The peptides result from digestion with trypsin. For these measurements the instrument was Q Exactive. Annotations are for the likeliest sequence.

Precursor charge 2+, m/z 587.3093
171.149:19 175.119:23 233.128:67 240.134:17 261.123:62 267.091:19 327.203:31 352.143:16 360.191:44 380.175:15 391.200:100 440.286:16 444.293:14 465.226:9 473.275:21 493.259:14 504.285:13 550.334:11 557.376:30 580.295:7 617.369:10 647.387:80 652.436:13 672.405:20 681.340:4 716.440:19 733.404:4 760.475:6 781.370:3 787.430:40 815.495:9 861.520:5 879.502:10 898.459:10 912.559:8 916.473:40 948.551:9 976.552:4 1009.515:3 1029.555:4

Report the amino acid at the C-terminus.
Arginine, R.

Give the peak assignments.
175.12: y1 +R, 444.29: y4 +AVV, 557.38: y5 +L, 672.41: y6 +D, 787.43: y7 +D, 916.47: y8 +E, 1029.56: y9 +L, 898.46: y8-H2O, 240.13: b3-H2O

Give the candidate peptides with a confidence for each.
GSLEDDLAVVR
Certainty: 0.99
Other possibilities: none in contention
Likely also present: VVPYVIIPM[Oxidation]K, charge 2, m/z 587.85; its peaks: 391.20: y3, 504.29: y4, 617.37: y5, 716.44: y6, 879.50: y7, 976.55: y8